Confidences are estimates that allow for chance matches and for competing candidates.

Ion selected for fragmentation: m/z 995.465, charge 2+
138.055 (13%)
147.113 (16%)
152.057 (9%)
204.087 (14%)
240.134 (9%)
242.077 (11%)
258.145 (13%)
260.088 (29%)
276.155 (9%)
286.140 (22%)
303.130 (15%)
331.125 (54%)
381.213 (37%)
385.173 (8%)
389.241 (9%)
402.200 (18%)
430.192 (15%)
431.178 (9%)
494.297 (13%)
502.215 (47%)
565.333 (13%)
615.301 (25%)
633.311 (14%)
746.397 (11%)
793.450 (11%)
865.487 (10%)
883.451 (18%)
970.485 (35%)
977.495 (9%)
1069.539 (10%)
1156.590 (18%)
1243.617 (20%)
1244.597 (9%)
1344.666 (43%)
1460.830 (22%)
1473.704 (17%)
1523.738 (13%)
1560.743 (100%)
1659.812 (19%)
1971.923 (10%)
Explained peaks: 147.113 (y1 +K) | 276.155 (y2 +E) | 389.241 (y3 +L) | 633.311 (y5 +ED) | 746.397 (y6 +I) | 883.451 (y7 +H) | 970.485 (y8 +S) | 1156.590 (y10 +SV) | 1243.617 (y11 +S) | 1344.666 (y12 +T) | 1473.704 (y13 +E) | 1560.743 (y14 +S) | 1659.812 (y15 +V) | 260.088 (b3 +GSD) | 331.125 (b4 +A) | 430.192 (b5 +V) | 258.145 (y2-H2O) | 615.301 (y5-H2O) | 242.077 (b3-H2O) | 303.130 (a4) | 402.200 (a5) | 286.140 (int(DAV))
Likeliest peptide: GSDAVSETSSVSHIEDLEK (0.99)
PTMs: none; Formula: C81H132N22O36; Matched intensity: 67%; Cleavages seen: 14 of 18; Protein match: Pyridoxal-dependent decarboxylase domain-containing protein 1 (Pdxdc1, Q99K01); Species: Mus musculus; Neutral mass: 1988.915 Da

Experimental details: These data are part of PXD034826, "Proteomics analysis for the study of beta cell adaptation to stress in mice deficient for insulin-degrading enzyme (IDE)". The sample material stems from Mus musculus. Conditions of this sample: strain: NOD; material: pancreatic islets. The proteins underwent trypsin digestion. Instrument = timsTOF. Peaks come from MaxQuant's processed lists, in which most multiply charged fragments are given as 1+.